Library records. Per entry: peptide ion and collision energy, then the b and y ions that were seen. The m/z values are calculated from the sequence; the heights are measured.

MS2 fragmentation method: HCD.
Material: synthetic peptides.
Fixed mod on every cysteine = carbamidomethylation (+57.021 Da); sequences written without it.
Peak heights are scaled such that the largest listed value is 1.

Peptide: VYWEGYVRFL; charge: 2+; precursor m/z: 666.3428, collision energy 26
132.102;0.030 y1
263.139;0.310 b2
279.170;0.050 y2
435.271;0.130 y3
449.218;0.130 b3
527.261;0.150 b8++
534.340;0.150 y4
535.277;0.320 y8++
578.261;0.100 b4
616.809;0.060 y9++
635.282;0.030 b5
697.403;0.130 y5
754.425;0.940 y6
798.346;0.040 b6
883.467;0.670 y7
1053.515;0.070 b8
1069.547;1.000 y8
1232.610;0.100 y9